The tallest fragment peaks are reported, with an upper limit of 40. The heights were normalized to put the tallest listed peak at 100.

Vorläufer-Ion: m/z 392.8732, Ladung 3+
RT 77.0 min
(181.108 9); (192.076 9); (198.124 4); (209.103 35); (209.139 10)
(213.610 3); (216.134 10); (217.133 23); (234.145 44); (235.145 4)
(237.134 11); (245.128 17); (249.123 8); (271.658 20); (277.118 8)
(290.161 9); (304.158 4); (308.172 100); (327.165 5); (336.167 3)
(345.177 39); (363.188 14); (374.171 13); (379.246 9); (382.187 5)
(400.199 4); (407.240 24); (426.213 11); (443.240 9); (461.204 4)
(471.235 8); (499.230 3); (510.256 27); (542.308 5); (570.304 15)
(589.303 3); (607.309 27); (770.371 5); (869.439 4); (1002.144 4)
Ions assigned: 234.15 y2, 363.19 y3, 510.26 y4, 607.31 y5, 304.16 y5²⁺, 770.37 y6, 869.44 y7, 308.17 b3, 407.24 b4, 570.30 b5, 216.13 y2-H2O, 345.18 y3-H2O, 589.30 y5-H2O, 290.16 b3-H2O, 379.25 a4, 542.31 a5, 181.11 int AH-CO, 209.10 int AH, 209.14 int HV-CO, 217.13 int PF-CO, 237.13 int HV, 245.13 int PF, 249.12 int FE-CO, 277.12 int FE, 374.17 int PFE, 400.20 int HVY, 461.20 int PFES, 471.24 int AHVY, 235.15 y2 isotope
Call: VAHVYPFESK
Certainty: very high
Mods: none; Chemical formula: C56H81N13O15; Calculated mass: 1175.5975 Da; Intensity explained: 87%; Source protein: Chlorophyllide reductase subunit Z (bchZ, Q8KAN1); Location: 187-196; Organism: Chlorobaculum tepidum; Precursor neutral mass: 1175.598 Da; Order taken from the database: V1-H3, S9-K10

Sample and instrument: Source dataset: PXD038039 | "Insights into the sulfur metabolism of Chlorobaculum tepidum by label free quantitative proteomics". The sample is from Chlorobaculum tepidum TLS. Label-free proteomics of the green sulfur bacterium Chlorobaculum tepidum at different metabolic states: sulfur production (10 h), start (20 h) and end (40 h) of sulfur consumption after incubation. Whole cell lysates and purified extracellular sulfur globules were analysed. Experimental condition: material: whole cell lysate; time: 40 hours post incubation. Proteolytic enzyme: trypsin. Note that fragmentation was by HCD.